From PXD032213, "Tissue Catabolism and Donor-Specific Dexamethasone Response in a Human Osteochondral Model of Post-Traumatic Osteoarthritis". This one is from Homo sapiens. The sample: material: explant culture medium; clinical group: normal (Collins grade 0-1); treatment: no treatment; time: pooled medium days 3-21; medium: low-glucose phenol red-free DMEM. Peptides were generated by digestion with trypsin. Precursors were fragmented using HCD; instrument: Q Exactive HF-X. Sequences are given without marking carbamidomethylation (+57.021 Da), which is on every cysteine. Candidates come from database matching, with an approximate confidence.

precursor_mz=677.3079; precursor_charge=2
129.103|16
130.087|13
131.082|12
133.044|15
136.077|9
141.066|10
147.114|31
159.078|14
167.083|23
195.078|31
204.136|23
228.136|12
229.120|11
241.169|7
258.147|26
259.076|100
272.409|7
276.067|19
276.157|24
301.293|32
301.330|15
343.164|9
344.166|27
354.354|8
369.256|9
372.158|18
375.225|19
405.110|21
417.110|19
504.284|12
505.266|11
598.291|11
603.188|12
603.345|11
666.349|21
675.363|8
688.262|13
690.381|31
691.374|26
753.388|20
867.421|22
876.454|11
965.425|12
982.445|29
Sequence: [-17.0265]-QM[+15.9949]IDNSYQVEK
Reliability: 99%
Other contenders: none close
Precursor mass error: +7.0 ppm | Matched intensity: 56% | Cleavages seen: 8 of 10 | Protein's organism: Homo sapiens | Order not shown by the fragments: Q1-M2, Y7-Q8
Ion assignments:
129.103|16 "y1-H2O"
130.087|13 "y1-NH3"
131.082|12 "unknown"
133.044|15 "unknown"
136.077|9 "immonium Y"
141.066|10 "unknown"
147.114|31 "y1"
159.078|14 "unknown"
167.083|23 "unknown"
195.078|31 "b2-CH4SO"
204.136|23 "unknown"
228.136|12 "int(QV)"
229.120|11 "int(ID)"
241.169|7 "unknown"
258.147|26 "y2-H2O"
259.076|100 "b2"
272.409|7 "unknown"
276.067|19 "unknown"
276.157|24 "y2"
301.293|32 "unknown"
301.330|15 "unknown"
343.164|9 "int(IDN)"
344.166|27 "a3"
354.354|8 "unknown"
369.256|9 "unknown"
372.158|18 "b3"
375.225|19 "y3"
405.110|21 "unknown"
417.110|19 "unknown"
504.284|12 "unknown"
505.266|11 "unknown"
598.291|11 "unknown"
603.188|12 "unknown"
603.345|11 "unknown"
666.349|21 "y5"
675.363|8 "unknown"
688.262|13 "b6"
690.381|31 "unknown"
691.374|26 "unknown"
753.388|20 "y6"
867.421|22 "y7"
876.454|11 "unknown"
965.425|12 "y8-NH3"
982.445|29 "y8"